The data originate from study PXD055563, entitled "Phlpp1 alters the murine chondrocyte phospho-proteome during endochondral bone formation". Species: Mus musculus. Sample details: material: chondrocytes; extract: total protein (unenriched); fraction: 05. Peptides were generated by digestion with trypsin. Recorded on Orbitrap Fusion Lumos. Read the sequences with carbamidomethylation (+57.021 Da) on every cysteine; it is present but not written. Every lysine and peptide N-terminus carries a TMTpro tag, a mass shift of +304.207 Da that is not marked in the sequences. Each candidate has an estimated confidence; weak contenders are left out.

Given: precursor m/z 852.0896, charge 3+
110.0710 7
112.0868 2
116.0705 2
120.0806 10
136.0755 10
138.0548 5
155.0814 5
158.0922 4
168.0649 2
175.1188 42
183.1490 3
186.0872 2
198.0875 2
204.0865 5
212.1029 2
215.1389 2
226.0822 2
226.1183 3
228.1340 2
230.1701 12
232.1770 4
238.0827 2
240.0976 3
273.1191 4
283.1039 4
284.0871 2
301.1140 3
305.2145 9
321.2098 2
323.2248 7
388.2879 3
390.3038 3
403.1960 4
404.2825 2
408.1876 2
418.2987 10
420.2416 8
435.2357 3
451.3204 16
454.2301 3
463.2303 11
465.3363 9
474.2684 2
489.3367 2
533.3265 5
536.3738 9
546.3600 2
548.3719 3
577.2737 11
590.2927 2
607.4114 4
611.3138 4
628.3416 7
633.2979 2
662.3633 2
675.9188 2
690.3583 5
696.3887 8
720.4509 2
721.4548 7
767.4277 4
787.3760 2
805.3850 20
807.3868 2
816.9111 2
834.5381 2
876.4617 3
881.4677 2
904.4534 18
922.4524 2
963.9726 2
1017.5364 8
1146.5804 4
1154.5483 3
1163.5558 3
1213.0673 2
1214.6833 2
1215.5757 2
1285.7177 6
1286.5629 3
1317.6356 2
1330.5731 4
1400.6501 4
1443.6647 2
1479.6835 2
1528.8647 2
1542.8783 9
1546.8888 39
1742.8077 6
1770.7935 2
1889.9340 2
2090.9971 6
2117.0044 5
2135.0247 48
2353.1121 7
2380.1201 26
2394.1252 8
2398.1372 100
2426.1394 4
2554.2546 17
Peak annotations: none
Proposed peptides: unidentified
Observed mass: 2553.247 Da